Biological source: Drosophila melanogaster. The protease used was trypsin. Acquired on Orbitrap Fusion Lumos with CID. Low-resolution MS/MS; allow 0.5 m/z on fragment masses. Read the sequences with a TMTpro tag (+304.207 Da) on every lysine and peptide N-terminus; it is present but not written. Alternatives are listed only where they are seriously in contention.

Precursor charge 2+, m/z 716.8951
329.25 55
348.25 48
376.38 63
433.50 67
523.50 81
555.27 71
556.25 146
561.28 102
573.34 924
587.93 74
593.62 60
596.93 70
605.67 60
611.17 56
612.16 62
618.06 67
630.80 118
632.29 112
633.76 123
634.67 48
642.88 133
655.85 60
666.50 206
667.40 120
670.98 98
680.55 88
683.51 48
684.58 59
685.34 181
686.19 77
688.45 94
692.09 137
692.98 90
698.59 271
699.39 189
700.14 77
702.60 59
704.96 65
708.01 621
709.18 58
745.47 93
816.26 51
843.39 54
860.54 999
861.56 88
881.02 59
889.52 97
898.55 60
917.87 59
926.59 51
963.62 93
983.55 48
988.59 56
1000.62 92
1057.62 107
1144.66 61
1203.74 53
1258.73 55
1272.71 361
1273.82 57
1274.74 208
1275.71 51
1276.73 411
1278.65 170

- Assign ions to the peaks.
  573.34 = y5, 688.45 = y6 +D, 1000.62 = y9 +QAI, 1057.62 = y10 +G, 376.38 = b1 +A, 561.28 = b3 +GQ, 632.29 = b4 +A, 745.47 = b5 +I, 860.54 = b6 +D, 988.59 = b7 +Q, 1144.66 = b9 +GV, 1258.73 = b10 +N, 556.25 = y5-NH3, 983.55 = y9-NH3, 843.39 = b6-NH3, 348.25 = a1, 708.01 = precursor-H2O++, 861.56 = b6 M+1

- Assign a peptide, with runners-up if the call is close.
  AGQAIDQGVNR, 99%

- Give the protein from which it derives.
  RH51979p (CG1648, Q8IGD2), residues 93 to 103 (shared; other genes: 2).